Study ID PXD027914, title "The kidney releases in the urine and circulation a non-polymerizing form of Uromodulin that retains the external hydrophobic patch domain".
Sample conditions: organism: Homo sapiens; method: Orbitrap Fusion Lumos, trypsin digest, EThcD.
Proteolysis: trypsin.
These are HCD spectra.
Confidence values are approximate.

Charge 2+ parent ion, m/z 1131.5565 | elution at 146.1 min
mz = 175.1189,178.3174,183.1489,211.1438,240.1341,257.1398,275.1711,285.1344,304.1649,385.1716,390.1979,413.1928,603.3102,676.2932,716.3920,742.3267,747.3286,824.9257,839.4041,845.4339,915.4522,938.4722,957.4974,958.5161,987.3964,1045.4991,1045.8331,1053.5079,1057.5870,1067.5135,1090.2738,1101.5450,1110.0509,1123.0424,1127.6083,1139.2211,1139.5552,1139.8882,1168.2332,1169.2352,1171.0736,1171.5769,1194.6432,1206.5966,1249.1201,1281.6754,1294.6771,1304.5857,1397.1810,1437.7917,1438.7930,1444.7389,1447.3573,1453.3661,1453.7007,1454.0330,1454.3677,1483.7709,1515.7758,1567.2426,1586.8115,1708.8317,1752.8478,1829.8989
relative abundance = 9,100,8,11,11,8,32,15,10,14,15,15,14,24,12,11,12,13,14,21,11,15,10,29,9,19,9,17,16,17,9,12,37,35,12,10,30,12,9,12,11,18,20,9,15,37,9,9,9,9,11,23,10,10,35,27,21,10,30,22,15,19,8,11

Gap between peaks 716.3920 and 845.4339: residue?
Between the peaks lies a gap of 129.0419, matching glutamate (E), for which the residue mass is 129.0426.

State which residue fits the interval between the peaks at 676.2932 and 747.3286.
Observed difference: 71.0354. Matching residue: alanine (A). Residue mass: 71.0371.

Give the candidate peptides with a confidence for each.
[Carbamyl]-LFENEAAYSHVIELNVDGAK [85%]

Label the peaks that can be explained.
y3 = 275.1711 | b2 = 304.1649 | y4 = 390.1979 | y6 = 603.3102 | b5 = 676.2932 | y7 = 716.3920 | b6 = 747.3286 | y8 = 845.4339 | y17 2+ = 915.4522 | y9 = 958.5161 | y19 2+ = 1053.5079 | y10 = 1057.5870 | p-NH3 2+ = 1123.0424 | y11 = 1194.6432 | y12 = 1281.6754 | b11 = 1304.5857 | y13 = 1444.7389 | y14 = 1515.7758 | y15 = 1586.8115 | y17 = 1829.8989

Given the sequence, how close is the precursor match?
The m/z should be 1131.5555 in theory, so the error is +0.9 ppm.

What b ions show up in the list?
b2, b5, b6 and b11.